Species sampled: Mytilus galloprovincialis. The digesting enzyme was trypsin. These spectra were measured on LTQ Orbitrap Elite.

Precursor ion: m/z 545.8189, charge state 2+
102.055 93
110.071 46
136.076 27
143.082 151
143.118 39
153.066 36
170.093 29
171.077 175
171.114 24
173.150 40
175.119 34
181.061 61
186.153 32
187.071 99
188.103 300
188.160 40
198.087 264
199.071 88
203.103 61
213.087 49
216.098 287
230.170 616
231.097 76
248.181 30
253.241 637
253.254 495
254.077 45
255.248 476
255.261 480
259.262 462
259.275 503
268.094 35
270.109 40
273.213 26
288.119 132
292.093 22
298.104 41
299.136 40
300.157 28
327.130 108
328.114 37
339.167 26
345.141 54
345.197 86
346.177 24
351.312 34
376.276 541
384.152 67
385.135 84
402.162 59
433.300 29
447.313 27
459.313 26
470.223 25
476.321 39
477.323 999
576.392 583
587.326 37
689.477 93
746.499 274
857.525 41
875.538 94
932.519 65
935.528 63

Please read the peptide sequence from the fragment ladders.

Precursor m/z 545.8189 at 2+ works out to 1089.623 Da neutral mass.

In the y series, reading runs from the C-terminus and begins at water plus a proton (19.018):
y1 376.276: +357.258 = K(+229.16)
y2 477.323: +101.047 = T
y3 576.392: +99.069 = V
y4 689.477: +113.085 = L/I
y5 746.499: +57.022 = G
y6 875.538: +129.039 = E
MH+ - last y ion: 215.09 = tentatively N + T, or Q + S, order unknown

b-ion ladder, read starting at the N-terminus, from a single proton (1.007):
b2 216.098: +215.091 = tentatively N + T, or Q + S, order unknown
b3 345.141: +129.043 = E
b4 402.162: +57.021 = G

Sequence with mass gaps: <215.091>EGLVTK(tmt). Leu and Ile weigh the same, so both are written L.

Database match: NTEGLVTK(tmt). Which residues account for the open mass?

Gap 215.091 -> NT (215.091)
Peptide mass: 1089.623 Da (calculated).

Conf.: confident, 99%
Peak annotations: [(102.055, "immonium E"), (143.118, "internal GL-CO"), (171.114, "internal GL"), (187.071, "internal EG"), (188.103, "a2"), (198.087, "b2-H2O"), (199.071, "b2-NH3"), (203.103, "internal TE-CO"), (213.087, "internal TE-H2O"), (216.098, "b2"), (230.170, "tag ion"), (231.097, "internal TE"), (270.109, "internal TEG-H2O"), (288.119, "internal TEG"), (300.157, "internal EGL"), (327.130, "b3-H2O"), (328.114, "b3-NH3"), (345.141, "b3"), (376.276, "y1"), (384.152, "b4-H2O"), (385.135, "b4-NH3"), (402.162, "b4"), (459.313, "y2-H2O"), (477.323, "y2"), (576.392, "y3"), (689.477, "y4"), (746.499, "y5"), (857.525, "y6-H2O"), (875.538, "y6")]